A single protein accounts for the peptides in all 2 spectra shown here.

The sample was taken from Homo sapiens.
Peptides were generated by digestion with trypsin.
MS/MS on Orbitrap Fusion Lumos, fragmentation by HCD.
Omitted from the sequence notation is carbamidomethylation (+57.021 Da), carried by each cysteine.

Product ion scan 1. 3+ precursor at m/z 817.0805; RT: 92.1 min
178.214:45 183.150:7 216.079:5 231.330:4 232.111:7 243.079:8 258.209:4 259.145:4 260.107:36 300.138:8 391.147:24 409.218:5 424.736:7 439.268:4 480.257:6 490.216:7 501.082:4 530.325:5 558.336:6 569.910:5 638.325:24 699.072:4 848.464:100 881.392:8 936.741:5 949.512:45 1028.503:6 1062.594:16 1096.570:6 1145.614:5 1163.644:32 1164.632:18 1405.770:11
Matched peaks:
| m/z | ion |
|---|---|
| 232.111 | a2 |
| 260.107 | b2 |
| 391.147 | b3 |
| 409.218 | y3 |
| 424.736 | y8++ |
| 480.257 | y4 |
| 490.216 | b4 |
| 638.325 | y6 |
| 848.464 | y8 |
| 881.392 | b7 |
| 949.512 | y9 |
| 1062.594 | y10 |
| 1163.644 | y11 |
| 1405.770 | y12 |
Peptide call: VCMVYDLYK(+114.04)TLTPISAAYAR (99%)

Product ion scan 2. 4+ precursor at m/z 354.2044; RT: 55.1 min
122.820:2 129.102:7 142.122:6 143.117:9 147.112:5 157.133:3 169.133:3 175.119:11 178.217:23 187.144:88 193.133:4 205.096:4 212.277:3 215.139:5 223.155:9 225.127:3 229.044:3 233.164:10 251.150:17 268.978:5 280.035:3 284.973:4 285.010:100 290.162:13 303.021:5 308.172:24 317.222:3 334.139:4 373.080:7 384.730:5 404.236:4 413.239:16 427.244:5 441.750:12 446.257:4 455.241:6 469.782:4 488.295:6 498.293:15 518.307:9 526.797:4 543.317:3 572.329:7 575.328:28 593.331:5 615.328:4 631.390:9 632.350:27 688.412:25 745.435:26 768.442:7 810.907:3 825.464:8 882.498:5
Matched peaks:
| m/z | ion |
|---|---|
| 175.119 | y1 |
| 187.144 | a2 |
| 215.139 | b2 |
| 308.172 | internal GLH |
| 441.750 | y6++ |
| 455.241 | internal FGLH |
| 498.293 | y7++ |
| 526.797 | y8++ |
| 615.328 | y4-NH3 |
| 632.350 | y4 |
| 745.435 | y5 |
| 882.498 | y6 |
Peptide call: TLFGLHLSQK(+114.04)R (99%)

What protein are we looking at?
Bifunctional purine biosynthesis protein ATIC (ATIC, P31939).

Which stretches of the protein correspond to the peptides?
VCMVYDLYKTLTPISAAYAR (286-305), TLFGLHLSQKR (380-390).

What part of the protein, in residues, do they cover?
Residues covered: 31; residues in the protein: 592; coverage: 5%.